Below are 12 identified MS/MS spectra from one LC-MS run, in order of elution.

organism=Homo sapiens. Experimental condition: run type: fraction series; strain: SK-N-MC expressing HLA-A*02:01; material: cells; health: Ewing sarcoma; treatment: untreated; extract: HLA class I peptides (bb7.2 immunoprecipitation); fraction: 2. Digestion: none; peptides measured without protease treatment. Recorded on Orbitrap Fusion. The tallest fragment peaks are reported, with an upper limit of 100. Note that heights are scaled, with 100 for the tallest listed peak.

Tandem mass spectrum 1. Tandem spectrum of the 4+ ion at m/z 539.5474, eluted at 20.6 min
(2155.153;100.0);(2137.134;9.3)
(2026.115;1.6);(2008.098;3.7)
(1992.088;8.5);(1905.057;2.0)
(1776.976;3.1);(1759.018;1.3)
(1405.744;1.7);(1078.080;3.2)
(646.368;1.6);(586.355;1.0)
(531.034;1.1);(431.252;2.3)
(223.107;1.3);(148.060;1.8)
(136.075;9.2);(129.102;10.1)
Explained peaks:
  148.060 y1+ +E
  646.368 y5+
  431.252 y7++ +SK
  1405.744 y12+
  1776.976 y15+ +KDK
  1905.057 y16+ +K
  1992.088 y17+ +S
  2008.098 b17+
  223.107 a2+
  1078.080 precursor++
  2155.153 precursor+
  136.075 imm. Y
Sequence: YSKKDKNTDTLSKKELKE - probable
Precursor error: +3.4 ppm; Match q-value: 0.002

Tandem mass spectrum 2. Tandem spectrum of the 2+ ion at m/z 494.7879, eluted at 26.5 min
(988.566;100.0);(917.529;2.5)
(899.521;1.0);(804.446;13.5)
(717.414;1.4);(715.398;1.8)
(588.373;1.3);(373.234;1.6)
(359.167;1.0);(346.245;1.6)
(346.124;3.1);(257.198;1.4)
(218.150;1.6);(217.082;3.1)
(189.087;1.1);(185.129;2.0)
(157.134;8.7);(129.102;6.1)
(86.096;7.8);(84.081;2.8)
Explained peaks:
  218.150 y2+ +KA
  346.245 y3+ +K
  588.373 y5+ +EI
  717.414 y6+ +E
  804.446 y7+ +S
  917.529 y8+ +L
  185.129 b2+ +AL
  899.521 b8+
  157.134 a2+
  988.566 precursor+
  346.124 int. SEE
  84.081 imm. K-NH3
  86.096 imm. L/I
Sequence: ALSEEIKKA - confident
Precursor error: +1.2 ppm; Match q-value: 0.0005

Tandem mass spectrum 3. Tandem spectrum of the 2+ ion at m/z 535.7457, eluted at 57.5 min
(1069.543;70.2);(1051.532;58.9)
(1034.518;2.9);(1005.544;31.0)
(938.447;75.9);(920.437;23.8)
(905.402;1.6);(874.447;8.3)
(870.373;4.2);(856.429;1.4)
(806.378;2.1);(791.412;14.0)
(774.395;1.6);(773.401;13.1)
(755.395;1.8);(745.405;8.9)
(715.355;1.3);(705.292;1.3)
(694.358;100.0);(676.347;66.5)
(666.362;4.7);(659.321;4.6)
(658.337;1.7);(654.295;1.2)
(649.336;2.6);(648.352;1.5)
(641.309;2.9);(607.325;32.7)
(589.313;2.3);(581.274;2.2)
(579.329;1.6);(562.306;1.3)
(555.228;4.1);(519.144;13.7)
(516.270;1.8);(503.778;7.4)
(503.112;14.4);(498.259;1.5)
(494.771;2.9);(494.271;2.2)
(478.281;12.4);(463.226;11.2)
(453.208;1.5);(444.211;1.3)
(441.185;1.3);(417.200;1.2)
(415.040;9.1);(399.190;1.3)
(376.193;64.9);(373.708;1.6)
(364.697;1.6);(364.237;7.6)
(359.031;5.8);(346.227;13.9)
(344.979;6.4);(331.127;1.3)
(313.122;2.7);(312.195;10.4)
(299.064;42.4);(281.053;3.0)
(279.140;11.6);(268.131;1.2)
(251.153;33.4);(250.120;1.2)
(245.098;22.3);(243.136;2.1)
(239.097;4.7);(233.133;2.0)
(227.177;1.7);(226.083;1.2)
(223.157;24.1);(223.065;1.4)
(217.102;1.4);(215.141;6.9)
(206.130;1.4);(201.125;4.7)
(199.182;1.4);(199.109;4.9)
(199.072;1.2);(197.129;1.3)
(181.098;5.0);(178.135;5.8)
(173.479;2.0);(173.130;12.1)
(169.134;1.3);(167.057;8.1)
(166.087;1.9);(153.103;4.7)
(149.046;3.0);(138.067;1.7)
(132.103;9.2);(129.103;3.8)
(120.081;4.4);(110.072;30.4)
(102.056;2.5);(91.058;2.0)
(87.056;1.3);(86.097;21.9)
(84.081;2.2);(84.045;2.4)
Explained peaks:
  166.087 y1+ +F
  313.122 y2+ +M[+15.9949]
  441.185 y3+ +Q
  555.228 y4+ +N
  654.295 y5+ +V
  870.373 y7+ +SE
  201.125 b2+ +SI
  417.200 b4+ +SE
  516.270 b5+ +V
  905.402 b8+ +NQM[+15.9949]
  806.378 y7-CH4SO+
  399.190 b4-H2O+
  498.259 b5-H2O+
  173.130 a2+
  84.045 imm. E-H2O
  86.097 imm. L/I
  87.056 imm. N
  102.056 imm. E
  120.081 imm. F
Sequence: SISEVNQM[+15.9949]F - probable
Precursor error: +1.7 ppm; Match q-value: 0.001
Likely interfering peptide: HLLNESPM[+15.9949]L, 2+, precursor 535.27. Ions: y1+ 132.103, b2+ 251.153, y2+ 279.140, b3+ 364.237, y3+ 376.193, y4+ 463.226, b4+ 478.281, b5+ 607.325, b6+ 694.358, b7+ 791.412, b8+ 938.447

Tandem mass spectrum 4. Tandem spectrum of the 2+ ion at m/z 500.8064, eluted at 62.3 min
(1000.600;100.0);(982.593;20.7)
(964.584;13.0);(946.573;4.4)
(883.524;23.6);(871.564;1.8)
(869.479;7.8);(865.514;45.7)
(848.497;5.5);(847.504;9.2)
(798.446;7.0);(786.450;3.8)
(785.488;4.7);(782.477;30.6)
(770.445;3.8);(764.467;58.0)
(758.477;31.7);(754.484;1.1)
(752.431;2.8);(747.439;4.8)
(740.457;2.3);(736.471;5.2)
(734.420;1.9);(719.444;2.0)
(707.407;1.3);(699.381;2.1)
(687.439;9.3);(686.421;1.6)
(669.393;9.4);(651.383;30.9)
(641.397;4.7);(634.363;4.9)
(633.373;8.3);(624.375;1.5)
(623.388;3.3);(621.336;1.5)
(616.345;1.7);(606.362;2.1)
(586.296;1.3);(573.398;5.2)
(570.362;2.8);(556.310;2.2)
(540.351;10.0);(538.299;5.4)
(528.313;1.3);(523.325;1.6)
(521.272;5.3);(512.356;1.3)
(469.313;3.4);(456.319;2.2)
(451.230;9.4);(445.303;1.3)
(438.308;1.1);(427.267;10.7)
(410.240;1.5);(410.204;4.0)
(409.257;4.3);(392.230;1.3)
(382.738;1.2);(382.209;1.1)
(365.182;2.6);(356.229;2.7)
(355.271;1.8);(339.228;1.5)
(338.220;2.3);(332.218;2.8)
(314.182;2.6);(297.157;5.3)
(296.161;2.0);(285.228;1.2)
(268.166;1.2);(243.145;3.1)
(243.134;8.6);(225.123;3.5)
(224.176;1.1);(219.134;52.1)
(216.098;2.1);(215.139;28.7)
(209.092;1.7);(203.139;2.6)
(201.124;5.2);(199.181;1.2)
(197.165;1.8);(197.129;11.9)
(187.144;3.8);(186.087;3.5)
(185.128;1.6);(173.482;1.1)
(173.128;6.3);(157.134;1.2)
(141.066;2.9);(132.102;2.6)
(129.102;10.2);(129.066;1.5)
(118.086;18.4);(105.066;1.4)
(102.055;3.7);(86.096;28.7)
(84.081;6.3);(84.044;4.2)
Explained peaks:
  118.086 y1+ +V
  219.134 y2+ +T
  332.218 y3+ +I
  445.303 y4+ +L
  573.398 y5+ +K
  687.439 y6+ +N
  758.477 y7+ +A
  871.564 y8+ +L
  243.134 b2+ +EL
  556.310 b5+ +ANK
  669.393 b6+ +L
  782.477 b7+ +I
  883.524 b8+ +T
  201.124 y2-H2O+
  225.123 b2-H2O+
  296.161 b3-H2O+
  410.204 b4-H2O+
  538.299 b5-H2O+
  651.383 b6-H2O+
  764.467 b7-H2O+
  382.738 b7-H2O++
  865.514 b8-H2O+
  102.055 a1+
  215.139 a2+
  528.313 a5+
  641.397 a6+
  754.484 a7+
  1000.600 precursor+
  157.134 int. LA-CO
  185.128 int. LA
  186.087 int. AN
  243.145 int. NK
  314.182 int. ANK
  355.271 int. KLI
  356.229 int. NKL
  427.267 int. LANK
  456.319 int. KLIT
  469.313 int. NKLI
  84.044 imm. E-H2O
  84.081 imm. K-NH3
  86.096 imm. L/I
Sequence: ELANKLITV - confident
Precursor error: +1.8 ppm; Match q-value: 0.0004
Likely interfering peptide: SQVDRLVAL, 2+, precursor 500.79. Ions: y1+ 132.102, y2+ 203.139, b2+ 216.098, b5+ 586.296, y6+ 686.421, b6+ 699.381, y7+ 785.488, b7+ 798.446, b8+ 869.479

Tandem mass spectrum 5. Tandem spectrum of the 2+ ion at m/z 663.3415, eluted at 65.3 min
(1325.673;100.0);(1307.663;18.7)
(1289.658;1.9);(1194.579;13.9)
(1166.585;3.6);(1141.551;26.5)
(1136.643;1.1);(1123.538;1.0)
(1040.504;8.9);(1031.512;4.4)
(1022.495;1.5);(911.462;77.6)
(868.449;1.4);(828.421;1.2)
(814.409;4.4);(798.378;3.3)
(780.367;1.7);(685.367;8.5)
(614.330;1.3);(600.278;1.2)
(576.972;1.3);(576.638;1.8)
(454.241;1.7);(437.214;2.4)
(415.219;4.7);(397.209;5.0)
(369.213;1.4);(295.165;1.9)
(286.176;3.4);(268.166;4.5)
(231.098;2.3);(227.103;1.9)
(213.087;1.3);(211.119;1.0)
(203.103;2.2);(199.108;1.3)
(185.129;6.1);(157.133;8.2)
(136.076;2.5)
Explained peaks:
  295.165 y2+ +YL
  614.330 y4+ +RY
  685.367 y5+ +A
  814.409 y6+ +E
  911.462 y7+ +P
  1040.504 y8+ +E
  1141.551 y9+ +T
  185.129 b2+ +AL
  286.176 b3+ +T
  415.219 b4+ +E
  868.449 b8+
  1031.512 b9+ +Y
  1194.579 b10+ +Y
  1022.495 y8-H2O+
  1123.538 y9-H2O+
  268.166 b3-H2O+
  397.209 b4-H2O+
  157.133 a2+
  1166.585 a10+
  1325.673 precursor+
  199.108 int. EP-CO
  203.103 int. TE-CO
  213.087 int. TE-H2O
  227.103 int. EP
  231.098 int. TE
  454.241 int. PEAR
  780.367 int. PEARYY
  136.076 imm. Y
Sequence: ALTEPEARYYL - confident
Precursor error: +1.6 ppm; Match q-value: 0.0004

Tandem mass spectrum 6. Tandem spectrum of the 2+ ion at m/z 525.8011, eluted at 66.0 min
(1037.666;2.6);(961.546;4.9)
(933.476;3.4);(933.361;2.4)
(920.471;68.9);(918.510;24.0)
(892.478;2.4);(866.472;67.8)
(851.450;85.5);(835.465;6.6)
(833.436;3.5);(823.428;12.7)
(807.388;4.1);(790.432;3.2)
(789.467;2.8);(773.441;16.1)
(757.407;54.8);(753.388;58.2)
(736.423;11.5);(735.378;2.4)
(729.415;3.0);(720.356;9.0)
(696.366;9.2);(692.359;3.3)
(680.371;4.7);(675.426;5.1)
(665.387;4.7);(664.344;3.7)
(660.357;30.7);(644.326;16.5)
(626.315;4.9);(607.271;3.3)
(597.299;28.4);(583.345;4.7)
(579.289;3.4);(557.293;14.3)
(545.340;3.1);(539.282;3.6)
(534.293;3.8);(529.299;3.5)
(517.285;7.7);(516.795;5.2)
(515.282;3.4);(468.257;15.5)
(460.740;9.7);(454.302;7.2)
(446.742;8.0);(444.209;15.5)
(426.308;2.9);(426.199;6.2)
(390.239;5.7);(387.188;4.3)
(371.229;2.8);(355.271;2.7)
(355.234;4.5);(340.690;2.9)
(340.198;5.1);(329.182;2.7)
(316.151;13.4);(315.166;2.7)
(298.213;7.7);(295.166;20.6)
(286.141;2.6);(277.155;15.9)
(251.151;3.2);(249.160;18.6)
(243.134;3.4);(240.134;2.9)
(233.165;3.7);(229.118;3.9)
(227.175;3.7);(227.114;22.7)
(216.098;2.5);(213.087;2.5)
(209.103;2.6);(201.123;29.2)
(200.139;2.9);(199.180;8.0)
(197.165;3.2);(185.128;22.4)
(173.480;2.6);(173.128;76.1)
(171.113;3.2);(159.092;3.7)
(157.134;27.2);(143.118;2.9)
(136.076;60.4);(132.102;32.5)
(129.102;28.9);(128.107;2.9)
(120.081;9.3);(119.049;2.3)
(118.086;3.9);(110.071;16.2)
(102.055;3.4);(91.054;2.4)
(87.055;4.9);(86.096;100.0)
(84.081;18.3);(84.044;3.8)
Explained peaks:
  227.114 y2+ +HA
  340.198 y3+ +I
  468.257 y5+ +GA
  597.299 y6+ +E
  696.366 y7+ +V
  753.388 y8+ +G
  866.472 y9+ +L
  185.128 b2+ +AL
  298.213 b3+ +L
  355.234 b4+ +G
  454.302 b5+ +V
  583.345 b6+ +E
  961.546 b10+
  209.103 y2-H2O+
  579.289 y6-H2O+
  735.378 y8-H2O+
  157.134 a2+
  426.308 a5+
  516.795 precursor-H2O++
  517.285 precursor-NH3++
  286.141 int. GVE
  84.044 imm. E-H2O
  86.096 imm. L/I
  102.055 imm. E
  110.071 imm. H
Sequence: ALLGVEGAIHA - confident
Precursor error: +0.7 ppm; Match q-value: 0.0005
Likely interfering peptide: SLDAKEIYL, 2+, precursor 526.29. Ions: y1+ 132.102, b2+ 201.123, y2+ 295.166, b3+ 316.151, b4+ 387.188, b5+ 515.282, b6+ 644.326, y5+ 665.387, y6+ 736.423, b7+ 757.407, y7+ 851.450, b8+ 920.471

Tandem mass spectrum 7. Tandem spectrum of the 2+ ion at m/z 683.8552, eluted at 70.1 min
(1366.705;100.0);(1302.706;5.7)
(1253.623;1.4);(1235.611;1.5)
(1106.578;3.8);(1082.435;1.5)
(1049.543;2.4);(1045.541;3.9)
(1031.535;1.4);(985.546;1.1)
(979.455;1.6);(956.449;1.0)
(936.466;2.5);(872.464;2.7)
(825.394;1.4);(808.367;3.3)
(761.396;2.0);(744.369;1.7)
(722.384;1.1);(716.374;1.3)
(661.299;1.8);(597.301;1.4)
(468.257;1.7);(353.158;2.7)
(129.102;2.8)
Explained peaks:
  661.299 b5+
  808.367 b6+ +F
  936.466 b7+ +K
  1049.543 b8+ +I
  1106.578 b9+ +G
  1235.611 b10+ +E
  597.301 y10-NH3++
  468.257 b4-CH4SO+
  744.369 b6-CH4SO+
  872.464 b7-CH4SO+
  985.546 b8-CH4SO+
  1031.535 b8-H2O+
  1366.705 precursor+
Sequence: RLM[+15.9949]DEFKIGEL - probable
Precursor error: -0.3 ppm; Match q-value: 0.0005

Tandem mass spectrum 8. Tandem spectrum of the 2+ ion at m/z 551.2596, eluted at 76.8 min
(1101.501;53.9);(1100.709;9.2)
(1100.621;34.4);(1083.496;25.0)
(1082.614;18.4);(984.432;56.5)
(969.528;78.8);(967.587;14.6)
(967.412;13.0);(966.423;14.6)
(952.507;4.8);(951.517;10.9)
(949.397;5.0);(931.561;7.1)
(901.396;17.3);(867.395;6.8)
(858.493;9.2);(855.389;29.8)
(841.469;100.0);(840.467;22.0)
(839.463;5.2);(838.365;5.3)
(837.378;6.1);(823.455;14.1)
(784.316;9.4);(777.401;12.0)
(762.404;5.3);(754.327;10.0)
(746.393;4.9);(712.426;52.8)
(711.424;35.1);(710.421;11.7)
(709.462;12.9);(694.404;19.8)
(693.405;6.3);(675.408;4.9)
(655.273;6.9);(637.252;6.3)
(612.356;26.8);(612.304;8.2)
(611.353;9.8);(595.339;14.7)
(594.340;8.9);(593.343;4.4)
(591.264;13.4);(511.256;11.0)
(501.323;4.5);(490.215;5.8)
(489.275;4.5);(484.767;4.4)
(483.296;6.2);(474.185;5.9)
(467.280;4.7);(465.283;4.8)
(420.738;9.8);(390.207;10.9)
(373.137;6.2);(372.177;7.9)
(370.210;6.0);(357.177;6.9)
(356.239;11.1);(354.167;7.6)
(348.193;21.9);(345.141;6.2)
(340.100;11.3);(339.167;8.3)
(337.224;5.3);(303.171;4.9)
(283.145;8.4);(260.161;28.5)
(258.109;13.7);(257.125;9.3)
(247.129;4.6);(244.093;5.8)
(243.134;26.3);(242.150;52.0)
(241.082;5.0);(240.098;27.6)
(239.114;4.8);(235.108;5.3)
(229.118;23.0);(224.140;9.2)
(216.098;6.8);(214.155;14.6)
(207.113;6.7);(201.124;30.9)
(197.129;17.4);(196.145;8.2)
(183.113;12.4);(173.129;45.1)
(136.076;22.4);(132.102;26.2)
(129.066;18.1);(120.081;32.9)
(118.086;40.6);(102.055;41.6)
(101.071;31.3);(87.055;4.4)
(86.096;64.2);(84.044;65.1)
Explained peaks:
  118.086 y1+ +V
  247.129 y2+ +E
  490.215 y4+ +NE
  591.264 y5+ +T
  754.327 y6+ +Y
  901.396 y7+ +F
  201.124 b2+ +SL
  348.193 b3+ +F
  511.256 b4+ +Y
  612.304 b5+ +T
  855.389 b7+ +NE
  984.432 b8+ +E
  229.118 y2-H2O+
  183.113 b2-H2O+
  837.378 b7-H2O+
  838.365 b7-NH3+
  966.423 b8-H2O+
  967.412 b8-NH3+
  173.129 a2+
  345.141 int. TNE
  373.137 int. NEE
  474.185 int. TNEE
  84.044 imm. E-H2O
  86.096 imm. L/I
  87.055 imm. N
  102.055 imm. E
  120.081 imm. F
  136.076 imm. Y
Sequence: SLFYTNEEV - confident
Precursor error: +1.9 ppm; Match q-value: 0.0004
Likely interfering peptide: QLIQQVEQL, 2+, precursor 549.81. Ions: y1+ 132.102, b2+ 242.150, y2+ 260.161, b4+ 483.296, b5+ 611.353, b6+ 710.421, b7+ 839.463

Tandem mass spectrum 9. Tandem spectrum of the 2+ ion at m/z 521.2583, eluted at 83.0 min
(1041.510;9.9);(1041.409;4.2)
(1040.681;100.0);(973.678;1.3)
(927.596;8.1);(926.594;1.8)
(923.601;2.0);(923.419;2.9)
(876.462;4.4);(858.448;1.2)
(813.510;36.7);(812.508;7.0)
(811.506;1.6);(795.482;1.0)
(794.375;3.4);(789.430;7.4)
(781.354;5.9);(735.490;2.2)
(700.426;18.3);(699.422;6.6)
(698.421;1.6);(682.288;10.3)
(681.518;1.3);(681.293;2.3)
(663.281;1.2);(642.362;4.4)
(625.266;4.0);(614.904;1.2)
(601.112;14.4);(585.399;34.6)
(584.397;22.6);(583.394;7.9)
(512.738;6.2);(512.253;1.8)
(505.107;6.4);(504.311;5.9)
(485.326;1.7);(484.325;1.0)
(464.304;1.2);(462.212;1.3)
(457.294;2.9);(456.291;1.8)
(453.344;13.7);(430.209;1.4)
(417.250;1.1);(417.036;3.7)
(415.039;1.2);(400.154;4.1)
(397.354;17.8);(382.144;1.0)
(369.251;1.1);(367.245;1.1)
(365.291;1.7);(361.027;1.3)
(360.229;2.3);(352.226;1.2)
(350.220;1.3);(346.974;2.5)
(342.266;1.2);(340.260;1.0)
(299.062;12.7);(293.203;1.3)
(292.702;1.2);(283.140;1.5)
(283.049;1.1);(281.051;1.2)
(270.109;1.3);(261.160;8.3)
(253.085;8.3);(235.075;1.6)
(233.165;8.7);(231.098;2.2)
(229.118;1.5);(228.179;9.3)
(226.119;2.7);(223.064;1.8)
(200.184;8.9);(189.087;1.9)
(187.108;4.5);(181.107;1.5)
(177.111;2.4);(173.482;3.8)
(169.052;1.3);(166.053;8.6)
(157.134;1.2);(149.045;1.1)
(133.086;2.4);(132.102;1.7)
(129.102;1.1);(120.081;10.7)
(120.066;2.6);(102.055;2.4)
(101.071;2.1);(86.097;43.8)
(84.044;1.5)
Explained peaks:
  166.053 y1+ +M[+15.9949]
  253.085 y2+ +S
  400.154 y3+ +F
  625.266 y5+ +PQ
  682.288 y6+ +G
  781.354 y7+ +V
  261.160 b2+ +FL
  360.229 b3+ +V
  417.250 b4+ +G
  642.362 b6+ +PQ
  789.430 b7+ +F
  876.462 b8+ +S
  102.055 y1-CH4SO+
  189.087 y2-CH4SO+
  235.075 y2-H2O+
  382.144 y3-H2O+
  858.448 b8-H2O+
  233.165 a2+
  512.253 precursor-H2O++
  1041.510 precursor+
  283.140 int. GPQ
  430.209 int. GPQF
  84.044 imm. Q-NH3
  86.097 imm. L/I
  101.071 imm. Q
  120.081 imm. F
Sequence: FLVGPQFSM[+15.9949] - confident
Precursor error: +1.9 ppm; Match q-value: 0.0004

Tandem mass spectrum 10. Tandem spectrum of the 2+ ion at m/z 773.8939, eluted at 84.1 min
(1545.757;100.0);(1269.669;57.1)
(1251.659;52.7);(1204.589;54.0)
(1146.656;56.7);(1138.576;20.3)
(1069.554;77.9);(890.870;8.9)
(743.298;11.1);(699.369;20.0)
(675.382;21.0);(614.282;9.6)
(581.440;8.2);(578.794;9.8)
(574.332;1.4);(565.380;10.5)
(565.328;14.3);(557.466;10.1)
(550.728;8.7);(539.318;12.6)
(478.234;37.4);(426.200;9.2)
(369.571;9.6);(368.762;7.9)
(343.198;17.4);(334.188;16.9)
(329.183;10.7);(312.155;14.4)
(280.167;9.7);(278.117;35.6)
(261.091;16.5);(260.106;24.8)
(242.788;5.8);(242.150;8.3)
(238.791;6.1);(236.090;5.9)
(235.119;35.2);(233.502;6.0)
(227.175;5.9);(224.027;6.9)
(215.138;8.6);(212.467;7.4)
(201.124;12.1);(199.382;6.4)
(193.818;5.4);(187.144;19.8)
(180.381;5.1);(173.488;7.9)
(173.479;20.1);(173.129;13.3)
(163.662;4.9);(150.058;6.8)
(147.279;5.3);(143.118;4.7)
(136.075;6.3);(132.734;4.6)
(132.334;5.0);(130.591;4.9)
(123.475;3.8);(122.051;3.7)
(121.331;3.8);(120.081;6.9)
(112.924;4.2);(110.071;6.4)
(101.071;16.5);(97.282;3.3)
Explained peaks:
  150.058 y1+ +M
  278.117 y2+ +Q
  478.234 y4+ +SL
  1204.589 y11+
  215.138 b2+ +TL
  343.198 b3+ +Q
  539.318 b5+ +PV
  1069.554 b10+
  1269.669 b12+ +SL
  260.106 y2-H2O+
  261.091 y2-NH3+
  1138.576 b11-H2O+
  1251.659 b12-H2O+
  187.144 a2+
  312.155 int. PVD
  329.183 int. SLQ
  426.200 int. PVDN
  614.282 int. PVDNST
  101.071 imm. Q
Sequence: TLQPVDNSTISLQM - probable
Precursor error: +1.5 ppm; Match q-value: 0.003

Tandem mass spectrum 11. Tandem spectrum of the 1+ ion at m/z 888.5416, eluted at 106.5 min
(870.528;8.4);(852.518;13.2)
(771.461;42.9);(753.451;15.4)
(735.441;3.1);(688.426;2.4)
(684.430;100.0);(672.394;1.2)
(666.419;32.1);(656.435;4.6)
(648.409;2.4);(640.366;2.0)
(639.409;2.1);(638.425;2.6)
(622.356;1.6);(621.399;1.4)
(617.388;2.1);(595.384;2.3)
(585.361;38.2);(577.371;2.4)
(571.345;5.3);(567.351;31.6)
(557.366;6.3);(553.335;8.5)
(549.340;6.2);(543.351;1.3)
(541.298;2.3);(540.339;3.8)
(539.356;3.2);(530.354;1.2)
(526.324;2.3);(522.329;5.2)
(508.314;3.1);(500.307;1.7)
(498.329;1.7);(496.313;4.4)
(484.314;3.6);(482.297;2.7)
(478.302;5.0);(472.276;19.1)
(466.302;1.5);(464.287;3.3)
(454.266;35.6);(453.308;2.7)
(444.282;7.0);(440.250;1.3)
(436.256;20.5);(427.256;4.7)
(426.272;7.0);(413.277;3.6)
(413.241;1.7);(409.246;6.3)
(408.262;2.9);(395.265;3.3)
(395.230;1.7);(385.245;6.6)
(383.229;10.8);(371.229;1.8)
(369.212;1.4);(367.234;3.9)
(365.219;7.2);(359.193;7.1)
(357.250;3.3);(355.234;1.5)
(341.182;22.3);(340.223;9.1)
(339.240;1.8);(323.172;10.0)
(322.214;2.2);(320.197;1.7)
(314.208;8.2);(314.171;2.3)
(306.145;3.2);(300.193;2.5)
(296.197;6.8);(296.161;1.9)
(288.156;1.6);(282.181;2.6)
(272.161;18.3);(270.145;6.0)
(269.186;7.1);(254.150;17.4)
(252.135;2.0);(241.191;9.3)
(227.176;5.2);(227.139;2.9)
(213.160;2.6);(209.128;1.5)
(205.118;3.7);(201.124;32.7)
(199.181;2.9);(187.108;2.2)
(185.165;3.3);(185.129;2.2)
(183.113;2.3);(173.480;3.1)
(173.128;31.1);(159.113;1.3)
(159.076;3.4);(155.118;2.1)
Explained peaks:
  205.118 y2+ +SV
  530.354 y5+ +LLV
  617.388 y6+ +S
  688.426 y7+ +A
  201.124 b2+ +SL
  272.161 b3+ +A
  359.193 b4+ +S
  472.276 b5+ +L
  585.361 b6+ +L
  684.430 b7+ +V
  771.461 b8+ +S
  187.108 y2-H2O+
  341.182 b4-H2O+
  454.266 b5-H2O+
  567.351 b6-H2O+
  666.419 b7-H2O+
  753.451 b8-H2O+
  173.128 a2+
  444.282 a5+
  557.366 a6+
  656.435 a7+
  870.528 precursor-H2O+
  159.076 int. AS
  185.129 int. LA
  185.165 int. LV-CO
  199.181 int. LL-CO
  213.160 int. LV
  227.176 int. LL
  282.181 int. LVS-H2O
  296.197 int. SLL-H2O
  300.193 int. LVS
  314.208 int. SLL
  385.245 int. LASL
  413.277 int. SLLV
Sequence: SLASLLVSV - confident
Precursor error: +1.7 ppm; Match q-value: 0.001

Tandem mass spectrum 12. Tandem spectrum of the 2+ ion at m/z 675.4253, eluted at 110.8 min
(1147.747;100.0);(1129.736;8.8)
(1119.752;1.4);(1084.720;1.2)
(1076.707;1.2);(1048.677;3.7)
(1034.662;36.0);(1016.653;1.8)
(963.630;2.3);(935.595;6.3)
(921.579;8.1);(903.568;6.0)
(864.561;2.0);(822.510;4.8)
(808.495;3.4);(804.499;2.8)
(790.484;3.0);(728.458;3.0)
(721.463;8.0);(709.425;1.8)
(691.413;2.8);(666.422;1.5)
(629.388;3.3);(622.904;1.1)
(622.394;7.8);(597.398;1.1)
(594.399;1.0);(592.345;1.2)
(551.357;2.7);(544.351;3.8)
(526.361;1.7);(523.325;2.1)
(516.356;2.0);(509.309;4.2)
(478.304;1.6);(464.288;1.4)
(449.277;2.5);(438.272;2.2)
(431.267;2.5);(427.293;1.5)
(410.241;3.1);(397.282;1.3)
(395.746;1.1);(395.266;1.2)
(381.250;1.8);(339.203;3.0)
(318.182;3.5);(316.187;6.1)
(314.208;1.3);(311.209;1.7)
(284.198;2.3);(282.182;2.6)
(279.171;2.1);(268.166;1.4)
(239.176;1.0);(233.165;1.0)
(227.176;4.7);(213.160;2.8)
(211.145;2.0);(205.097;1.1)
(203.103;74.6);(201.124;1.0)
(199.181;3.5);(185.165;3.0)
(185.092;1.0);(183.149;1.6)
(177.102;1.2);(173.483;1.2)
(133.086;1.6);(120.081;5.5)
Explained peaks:
  203.103 y2+ +PS
  316.187 y3+ +L
  629.388 y6+ +SLL
  728.458 y7+ +V
  213.160 b2+ +VL
  284.198 b3+ +A
  438.272 b5+ +GP
  551.357 b6+ +L
  622.394 b7+ +A
  721.463 b8+ +V
  808.495 b9+ +S
  921.579 b10+ +L
  1034.662 b11+ +L
  1147.747 b12+ +L
  185.092 y2-H2O+
  790.484 b9-H2O+
  903.568 b10-H2O+
  1016.653 b11-H2O+
  1129.736 b12-H2O+
  185.165 a2+
  594.399 a7+
  1119.752 a12+
  666.422 precursor-H2O++
  183.149 int. PL-CO
  199.181 int. LL-CO
  201.124 int. SL
  211.145 int. PL
  227.176 int. LL
  268.166 int. GPL
  282.182 int. PLA
  314.208 int. SLL
  339.203 int. LAGP
  381.250 int. PLAV
  427.293 int. SLLL
Sequence: VLAGPLAVSLLLPS - confident
Precursor error: +2.3 ppm; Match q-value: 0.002